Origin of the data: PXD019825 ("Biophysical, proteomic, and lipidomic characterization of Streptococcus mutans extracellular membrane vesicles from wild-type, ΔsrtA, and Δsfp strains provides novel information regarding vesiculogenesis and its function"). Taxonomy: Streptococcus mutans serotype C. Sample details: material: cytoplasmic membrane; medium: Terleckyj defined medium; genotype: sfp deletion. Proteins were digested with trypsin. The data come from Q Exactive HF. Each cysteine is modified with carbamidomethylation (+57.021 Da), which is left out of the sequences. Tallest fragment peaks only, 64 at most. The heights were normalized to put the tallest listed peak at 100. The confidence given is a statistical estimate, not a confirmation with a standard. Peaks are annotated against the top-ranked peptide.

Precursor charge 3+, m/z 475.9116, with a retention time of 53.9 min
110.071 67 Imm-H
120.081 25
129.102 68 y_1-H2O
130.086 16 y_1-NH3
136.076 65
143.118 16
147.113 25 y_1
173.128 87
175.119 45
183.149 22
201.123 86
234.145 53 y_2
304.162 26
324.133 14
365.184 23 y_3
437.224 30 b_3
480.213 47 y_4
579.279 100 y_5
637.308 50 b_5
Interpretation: LWHEAPIVDMSK
Match confidence: confident, 99%
Precursor mass error: +0.5 ppm
Explained intensity: 55%
Cleavages seen: 7 of 11
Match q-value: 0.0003
Source protein: Ribosomal silencing factor RsfS (rsfS, A0AAX1K2G7)
Order taken from the database: L1-H3, E4-A5, P6-I7